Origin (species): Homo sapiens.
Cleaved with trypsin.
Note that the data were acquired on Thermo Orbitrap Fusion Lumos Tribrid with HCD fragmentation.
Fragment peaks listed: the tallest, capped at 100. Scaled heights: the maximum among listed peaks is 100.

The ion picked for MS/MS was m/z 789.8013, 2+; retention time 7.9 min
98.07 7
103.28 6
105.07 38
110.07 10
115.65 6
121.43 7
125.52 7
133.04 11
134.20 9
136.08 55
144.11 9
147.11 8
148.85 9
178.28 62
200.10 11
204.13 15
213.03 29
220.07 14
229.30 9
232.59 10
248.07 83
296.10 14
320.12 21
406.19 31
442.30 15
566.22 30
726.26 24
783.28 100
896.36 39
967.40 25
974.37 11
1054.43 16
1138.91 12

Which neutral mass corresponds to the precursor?
With 1.00728 as the proton mass, (m/z − 1.00728) × 2 = 1577.588 Da.

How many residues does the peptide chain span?
14 amino acid residues.

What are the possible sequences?
SC(+57.02)YNSALGC(+57.02)C(+57.02)SDGK
ID confidence: 99%

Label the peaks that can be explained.
mz,ion
133.04,Imm-C(cam)
136.08,Imm-Y
147.11,y(1)
204.13,y(2)
220.07,a(2)
248.07,b(2)
406.19,y(4)
566.22,y(5)
726.26,y(6)
783.28,y(7)
896.36,y(8)
967.40,y(9)
1054.43,y(10)